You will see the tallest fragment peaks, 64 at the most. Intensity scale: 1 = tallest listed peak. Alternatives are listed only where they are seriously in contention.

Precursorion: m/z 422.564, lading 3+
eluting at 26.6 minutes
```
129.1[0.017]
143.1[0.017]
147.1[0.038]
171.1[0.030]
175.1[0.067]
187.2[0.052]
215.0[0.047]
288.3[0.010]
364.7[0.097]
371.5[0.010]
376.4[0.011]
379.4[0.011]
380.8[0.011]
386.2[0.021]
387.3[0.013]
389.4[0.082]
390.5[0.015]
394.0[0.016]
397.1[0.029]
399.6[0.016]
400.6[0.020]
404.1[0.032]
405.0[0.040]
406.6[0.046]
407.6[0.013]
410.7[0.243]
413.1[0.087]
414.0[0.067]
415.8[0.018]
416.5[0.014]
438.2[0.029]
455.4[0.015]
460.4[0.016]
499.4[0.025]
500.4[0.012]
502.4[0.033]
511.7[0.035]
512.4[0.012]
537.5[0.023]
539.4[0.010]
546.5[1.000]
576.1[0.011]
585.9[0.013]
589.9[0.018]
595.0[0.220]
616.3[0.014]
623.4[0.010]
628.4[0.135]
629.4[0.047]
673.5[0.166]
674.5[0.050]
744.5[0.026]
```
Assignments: y9²⁺ (546.5), y9³⁺ (364.7), b2 (175.1)
Call: SSPQDKYTLVK - firm, 99%
Chemical formula: C56H92N14O19 | Calculated monoisotopic mass: 1264.6663 Da | Bond coverage: 1 of 10 | Neutral mass: 1264.670 Da | Order taken from the database: P3-K11

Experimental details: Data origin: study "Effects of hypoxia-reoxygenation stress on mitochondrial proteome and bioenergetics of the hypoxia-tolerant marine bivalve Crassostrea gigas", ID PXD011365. The sample was sourced from Magallana gigas. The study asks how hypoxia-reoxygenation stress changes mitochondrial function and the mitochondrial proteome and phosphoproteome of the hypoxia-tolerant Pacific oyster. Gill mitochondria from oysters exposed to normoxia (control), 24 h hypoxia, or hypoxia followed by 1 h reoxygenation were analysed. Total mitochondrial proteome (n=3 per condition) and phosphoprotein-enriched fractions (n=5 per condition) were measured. Sample conditions: material: gill mitochondria. Enzyme: trypsin. The data were collected using CID fragmentation. Fragment m/z values are accurate only to about 0.5.